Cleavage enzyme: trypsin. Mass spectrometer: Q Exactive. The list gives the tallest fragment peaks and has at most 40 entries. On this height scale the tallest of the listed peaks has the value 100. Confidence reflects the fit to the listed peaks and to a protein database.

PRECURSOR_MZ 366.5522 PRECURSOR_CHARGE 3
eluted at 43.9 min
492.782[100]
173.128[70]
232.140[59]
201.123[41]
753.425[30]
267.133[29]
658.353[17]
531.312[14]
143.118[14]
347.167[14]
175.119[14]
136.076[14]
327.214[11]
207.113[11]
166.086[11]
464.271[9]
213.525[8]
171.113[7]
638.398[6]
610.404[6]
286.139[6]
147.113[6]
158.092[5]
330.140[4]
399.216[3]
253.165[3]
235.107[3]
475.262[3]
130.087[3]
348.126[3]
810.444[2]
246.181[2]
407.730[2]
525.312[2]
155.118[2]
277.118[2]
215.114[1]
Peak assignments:
ion	m/z
a2+	143.118
y1-NH3+	158.092
b2+	171.113
y1+	175.119
y2-NH3+	215.114
y2+	232.140
IDG internal	286.139
GIR internal	327.214
y3-NH3+	330.140
y3+	347.167
y7-NH3++	399.216
y7++	407.730
y8++	464.271
y9++	492.782
a6+	610.404
b6+	638.398
y6+	658.353
Best candidate: IGIRPTIDGR
Reliability: 99%
Could also be: none close
PTMs: none; Formula: C47H84N16O14; Mass error: -0.5 ppm; Backbone bonds with an ion: 8 of 9; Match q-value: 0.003; Order not shown by the fragments: P5-T6